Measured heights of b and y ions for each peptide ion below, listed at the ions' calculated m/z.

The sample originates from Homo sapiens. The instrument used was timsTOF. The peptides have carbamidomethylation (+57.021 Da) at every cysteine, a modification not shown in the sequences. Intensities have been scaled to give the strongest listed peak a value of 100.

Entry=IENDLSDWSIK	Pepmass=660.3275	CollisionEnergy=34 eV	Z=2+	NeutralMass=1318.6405
260.197 89 (y2)
533.308 48 (y4)
585.288 100 (b5)
648.335 99 (y5)
672.320 64 (b6)
963.478 35 (y8)
1060.458 41 (b9)
1077.521 29 (y9)
END

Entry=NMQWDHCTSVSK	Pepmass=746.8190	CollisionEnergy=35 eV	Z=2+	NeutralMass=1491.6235
234.145 51 (y2)
374.149 100 (b3)
420.245 94 (y4)
675.255 71 (b5)
681.324 56 (y6)
818.383 94 (y7)
933.409 42 (y8)
972.345 45 (b7)
1119.489 28 (y9)
1259.493 33 (b10)
END

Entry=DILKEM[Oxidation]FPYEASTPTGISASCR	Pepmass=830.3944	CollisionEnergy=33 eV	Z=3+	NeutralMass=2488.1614
342.202 44 (b3)
474.732 65 (y9++)
493.219 23 (y4)
525.256 39 (y10++)
577.284 41 (b9++)
580.251 23 (y5)
641.805 53 (b10++)
677.323 36 (b11++)
720.839 62 (b12++)
750.343 39 (y14++)
750.356 26 (y7)
771.363 51 (b13++)
798.870 41 (y15++)
893.444 73 (b7)
948.457 100 (y9)
1049.504 28 (y10)
1131.032 40 (y20++)
1136.536 27 (y11)
1153.560 37 (b9)
1541.719 32 (b13)
END

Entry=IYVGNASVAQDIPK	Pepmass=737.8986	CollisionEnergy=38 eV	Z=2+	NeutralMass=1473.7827
244.166 37 (y2)
277.155 87 (b2)
357.250 16 (y3)
376.223 34 (b3)
433.245 13 (b4)
472.277 10 (y4)
547.287 9 (b5)
600.335 24 (y5)
618.325 22 (b6)
671.372 100 (y6)
705.357 13 (b7)
770.441 36 (y7)
804.425 7 (b8)
857.473 73 (y8)
928.510 22 (y9)
1003.521 6 (b10)
1042.553 23 (y10)
1099.574 66 (y11)
1118.548 8 (b11)
1198.643 15 (y12)
1231.632 8 (b12)
1361.706 10 (y13)
END

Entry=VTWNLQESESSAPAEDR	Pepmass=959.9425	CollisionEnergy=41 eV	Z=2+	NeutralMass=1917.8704
290.146 100 (y2)
501.246 47 (b4)
587.278 92 (y5)
614.330 76 (b5)
658.315 74 (y6)
742.388 55 (b6)
745.348 64 (y7)
832.380 80 (y8)
871.431 68 (b7)
958.463 65 (b8)
961.422 88 (y9)
1048.454 35 (y10)
1174.537 65 (b10)
1177.497 66 (y11)
1305.555 33 (y12)
1332.607 50 (b12)
END

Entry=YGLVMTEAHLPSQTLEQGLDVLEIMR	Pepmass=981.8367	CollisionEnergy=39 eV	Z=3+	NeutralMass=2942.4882
306.159 25 (y2)
334.176 45 (b3)
419.243 44 (y3)
433.245 22 (b4)
523.289 17 (y9++)
548.286 34 (y4)
564.285 35 (b5)
587.318 78 (y10++)
651.840 17 (y11++)
661.370 55 (y5)
665.333 23 (b6)
708.382 33 (y12++)
714.353 40 (b13++)
758.906 38 (y13++)
760.439 27 (y6)
764.877 96 (b14++)
794.375 22 (b7)
821.419 51 (b15++)
822.935 35 (y14++)
865.412 23 (b8)
866.451 31 (y15++)
875.466 45 (y7)
885.940 32 (b16++)
914.977 89 (y16++)
949.969 35 (b17++)
971.519 12 (y17++)
978.480 47 (b18++)
988.550 19 (y8)
1002.471 22 (b9)
1035.022 28 (b19++)
1040.049 10 (y18++)
1045.571 20 (y9)
1075.567 21 (y19++)
1092.536 22 (b20++)
1115.555 18 (b10)
1140.089 29 (y20++)
1142.070 43 (b21++)
1173.630 100 (y10)
1190.612 48 (y21++)
1198.612 20 (b22++)
1212.608 13 (b11)
1256.133 28 (y22++)
1263.133 34 (b23++)
1299.640 26 (b12)
1302.672 49 (y11)
1305.667 26 (y23++)
1319.675 18 (b24++)
1385.196 16 (b25++)
1427.699 23 (b13)
1641.831 12 (b15)
END